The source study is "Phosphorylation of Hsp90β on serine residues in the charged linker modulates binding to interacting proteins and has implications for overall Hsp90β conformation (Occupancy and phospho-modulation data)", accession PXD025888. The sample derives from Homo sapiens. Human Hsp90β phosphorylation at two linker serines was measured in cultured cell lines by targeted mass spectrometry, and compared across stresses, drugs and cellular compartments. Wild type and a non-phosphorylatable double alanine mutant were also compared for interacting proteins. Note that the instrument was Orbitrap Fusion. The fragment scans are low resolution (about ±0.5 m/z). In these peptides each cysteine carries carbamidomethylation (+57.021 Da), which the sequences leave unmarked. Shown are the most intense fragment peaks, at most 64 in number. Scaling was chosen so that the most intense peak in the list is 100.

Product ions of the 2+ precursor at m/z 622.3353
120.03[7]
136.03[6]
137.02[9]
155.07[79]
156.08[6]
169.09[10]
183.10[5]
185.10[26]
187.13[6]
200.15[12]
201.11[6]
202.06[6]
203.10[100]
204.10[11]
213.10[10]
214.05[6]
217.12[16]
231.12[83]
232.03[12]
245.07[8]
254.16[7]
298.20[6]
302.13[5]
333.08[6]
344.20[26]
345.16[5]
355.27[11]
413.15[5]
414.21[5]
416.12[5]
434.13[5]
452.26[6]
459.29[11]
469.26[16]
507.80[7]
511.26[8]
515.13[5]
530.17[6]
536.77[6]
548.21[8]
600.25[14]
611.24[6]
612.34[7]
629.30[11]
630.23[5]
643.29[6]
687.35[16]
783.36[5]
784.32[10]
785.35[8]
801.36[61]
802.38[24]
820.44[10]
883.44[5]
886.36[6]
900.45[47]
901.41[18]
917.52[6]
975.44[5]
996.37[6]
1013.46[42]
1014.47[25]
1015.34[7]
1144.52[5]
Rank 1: VMLVNSMNTVK[Label:13C(6)15N(2)]
Posterior probability: 0.99
Molecular formula: C46[13C]6H94N12[15N]2O16S2 | Calculated monoisotopic mass: 1242.6556 Da | Mass error: +0.4 ppm | Intensity explained: 66% | Source protein: Vinculin (VCL, P18206) | Protein positions: 189-199 | Precursor neutral mass: 1242.656 Da | Order not fixed by the main ion series: none
Labelled peaks:
y1: 155.07
y2: 254.16
y3: 355.27
y4: 469.26
y5: 600.25
y6: 687.35
y7: 801.36
y8: 900.45
y9: 1013.46
y10: 1144.52
b2: 231.12
b3: 344.20
y1-H2O: 137.02
y4-NH3: 452.26
y7-H2O: 783.36
y7-NH3: 784.32
y8-NH3: 883.44
b2-H2O: 213.10
a2: 203.10
y7 isotope: 802.38
y8 isotope: 901.41
y9 isotope: 1014.47